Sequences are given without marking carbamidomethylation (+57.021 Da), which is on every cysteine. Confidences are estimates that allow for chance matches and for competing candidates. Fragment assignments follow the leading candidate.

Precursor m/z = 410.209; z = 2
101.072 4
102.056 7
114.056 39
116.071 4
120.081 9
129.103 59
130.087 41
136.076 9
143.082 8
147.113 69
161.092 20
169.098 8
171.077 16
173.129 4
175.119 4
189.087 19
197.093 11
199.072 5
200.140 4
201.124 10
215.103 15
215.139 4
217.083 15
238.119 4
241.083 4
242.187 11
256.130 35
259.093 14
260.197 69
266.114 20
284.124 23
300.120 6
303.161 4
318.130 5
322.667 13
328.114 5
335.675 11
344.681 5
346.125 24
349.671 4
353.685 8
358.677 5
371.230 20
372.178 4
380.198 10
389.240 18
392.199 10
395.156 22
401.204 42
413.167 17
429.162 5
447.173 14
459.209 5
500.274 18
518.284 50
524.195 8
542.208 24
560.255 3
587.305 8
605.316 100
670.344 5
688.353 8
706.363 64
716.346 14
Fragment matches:
y5: 605.316
y2: 260.197
y1: 147.113
y6: 706.363
y1-H2O: 129.103
y4: 518.284
parent-H2O 2+: 401.204
y1-NH3: 130.087
b1: 114.056
internal SEE: 346.125
b5-H2O: 542.208
b3-H2O: 284.124
internal TS-CO: 161.092
y3-H2O: 371.230
internal TS: 189.087
y4-H2O: 500.274
y3: 389.240
b4-H2O: 413.167
internal TS-H2O: 171.077
internal SE: 217.083
b2: 215.103
internal TSEE: 447.173
internal EE: 259.093
b2-H2O: 197.093
y2-H2O: 242.187
y6-H2O: 688.353
y5-H2O: 587.305
y6 2+: 353.685
immonium E: 102.056
internal TSE-H2O: 300.120
y6-H2O 2+: 344.681
internal SE-H2O: 199.072
internal TSE: 318.130
internal SEEL: 459.209
internal SEE-H2O: 328.114
y5 2+: 303.161
internal EEL: 372.178
internal EE-H2O: 241.083
Suggested sequence: (ac)-ATSEELK - near certain
Modified residues: acetylation on the N-terminus; Monoisotopic mass: 818.4022 Da; Intensity explained: 79%; Cleavages seen: 6 of 6; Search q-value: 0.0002; From protein: 14-3-3 protein I (14-3-3I, C0H4V6); Location: 2-8

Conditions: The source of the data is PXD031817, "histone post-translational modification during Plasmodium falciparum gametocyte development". Biological source: Plasmodium falciparum 3D7. Conditions of this sample: strain: 3D7; material: gametocytes; extract: acid-extracted histones, in-gel digest. The protein sample was treated with trypsin for digestion. Tandem mass spectra were obtained on Q Exactive Plus.